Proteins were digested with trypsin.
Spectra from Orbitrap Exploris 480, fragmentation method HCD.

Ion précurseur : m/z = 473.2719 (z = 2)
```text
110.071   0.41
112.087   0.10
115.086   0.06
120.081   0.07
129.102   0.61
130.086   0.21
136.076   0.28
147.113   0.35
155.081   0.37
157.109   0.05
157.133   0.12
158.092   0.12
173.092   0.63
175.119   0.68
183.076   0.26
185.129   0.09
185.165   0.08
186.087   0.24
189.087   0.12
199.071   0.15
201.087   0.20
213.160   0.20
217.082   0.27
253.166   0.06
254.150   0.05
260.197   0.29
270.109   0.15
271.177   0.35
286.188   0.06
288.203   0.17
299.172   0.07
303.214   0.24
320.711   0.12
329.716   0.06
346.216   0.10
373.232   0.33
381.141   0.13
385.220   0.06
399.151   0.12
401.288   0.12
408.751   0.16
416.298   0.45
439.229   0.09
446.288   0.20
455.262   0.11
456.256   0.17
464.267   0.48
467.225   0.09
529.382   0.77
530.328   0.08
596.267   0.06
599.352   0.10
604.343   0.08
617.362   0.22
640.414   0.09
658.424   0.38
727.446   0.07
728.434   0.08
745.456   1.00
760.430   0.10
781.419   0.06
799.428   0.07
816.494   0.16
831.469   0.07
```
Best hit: EASELLRK (prob. 0.99)
Modified residues: none
Chemical formula: C40H72N12O14
Calculated mass: 944.5291 Da
Cleavages seen: 7 of 7
Observed mass: 944.529 Da
Residues the ladder does not order: none
Fragment assignments: 147.11 = y1, 303.21 = y2, 416.30 = y3, 529.38 = y4, 658.42 = y5, 329.72 = y5^2+, 745.46 = y6, 373.23 = y6^2+, 816.49 = y7, 408.75 = y7^2+, 201.09 = b2, 799.43 = b7, 129.10 = y1-H2O, 130.09 = y1-NH3, 286.19 = y2-NH3, 640.41 = y5-H2O, 320.71 = y5-H2O^2+, 727.45 = y6-H2O, 728.43 = y6-NH3, 183.08 = b2-H2O, 270.11 = b3-H2O, 399.15 = b4-H2O, 781.42 = b7-H2O, 173.09 = a2, 464.27 = p-H2O^2+, 189.09 = internal SE-CO, 199.07 = internal SE-H2O, 217.08 = internal SE, 112.09 = imm(R-NH3)